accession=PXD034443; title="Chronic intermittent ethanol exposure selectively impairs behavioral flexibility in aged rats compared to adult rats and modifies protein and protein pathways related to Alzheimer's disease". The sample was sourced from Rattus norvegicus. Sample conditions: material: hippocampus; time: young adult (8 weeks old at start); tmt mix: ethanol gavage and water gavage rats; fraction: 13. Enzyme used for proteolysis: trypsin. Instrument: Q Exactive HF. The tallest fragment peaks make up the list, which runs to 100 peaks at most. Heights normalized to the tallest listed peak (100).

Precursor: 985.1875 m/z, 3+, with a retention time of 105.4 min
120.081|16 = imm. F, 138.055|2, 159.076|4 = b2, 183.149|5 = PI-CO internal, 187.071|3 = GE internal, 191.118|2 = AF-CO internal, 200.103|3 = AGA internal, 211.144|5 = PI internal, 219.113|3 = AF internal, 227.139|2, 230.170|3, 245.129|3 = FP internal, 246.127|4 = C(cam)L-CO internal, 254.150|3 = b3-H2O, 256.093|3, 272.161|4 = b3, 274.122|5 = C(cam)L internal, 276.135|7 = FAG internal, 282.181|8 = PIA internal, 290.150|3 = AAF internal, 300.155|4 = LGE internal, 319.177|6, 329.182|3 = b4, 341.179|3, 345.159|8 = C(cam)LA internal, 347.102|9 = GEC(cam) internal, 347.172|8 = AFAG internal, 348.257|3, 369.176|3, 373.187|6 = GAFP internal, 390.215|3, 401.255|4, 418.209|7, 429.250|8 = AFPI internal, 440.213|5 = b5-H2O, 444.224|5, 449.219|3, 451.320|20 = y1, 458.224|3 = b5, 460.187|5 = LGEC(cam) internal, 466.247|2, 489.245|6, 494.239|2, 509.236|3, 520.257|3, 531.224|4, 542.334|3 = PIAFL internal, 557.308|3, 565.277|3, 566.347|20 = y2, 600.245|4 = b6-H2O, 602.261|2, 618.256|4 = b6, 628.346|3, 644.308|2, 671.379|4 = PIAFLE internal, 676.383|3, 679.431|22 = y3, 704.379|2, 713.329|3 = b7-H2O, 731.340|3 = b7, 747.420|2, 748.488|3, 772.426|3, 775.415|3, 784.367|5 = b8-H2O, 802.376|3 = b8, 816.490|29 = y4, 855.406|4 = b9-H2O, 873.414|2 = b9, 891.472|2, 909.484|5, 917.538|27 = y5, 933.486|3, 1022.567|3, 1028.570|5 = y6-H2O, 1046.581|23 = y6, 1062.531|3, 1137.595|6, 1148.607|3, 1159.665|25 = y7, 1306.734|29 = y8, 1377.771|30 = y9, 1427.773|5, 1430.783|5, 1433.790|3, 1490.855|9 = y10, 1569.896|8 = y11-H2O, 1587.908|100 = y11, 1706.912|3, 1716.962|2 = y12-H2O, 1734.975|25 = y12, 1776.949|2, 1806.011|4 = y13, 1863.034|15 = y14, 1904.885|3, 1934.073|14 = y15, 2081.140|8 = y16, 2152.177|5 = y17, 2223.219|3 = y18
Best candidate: SALGEC(cam)LAAFAGAFPIAFLETHLDK(tmtpro) (0.99)
Molecular formula: C130[13C]7H210N30[15N]2O38S
Precursor error: +0.9 ppm
Share of listed intensity explained: 81%
Cleavages seen: 23 of 24
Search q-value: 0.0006
From protein: Ryanodine receptor 2 (Ryr2, B0LPN4)
Species: Rattus norvegicus
Order not shown by the fragments: S1-A2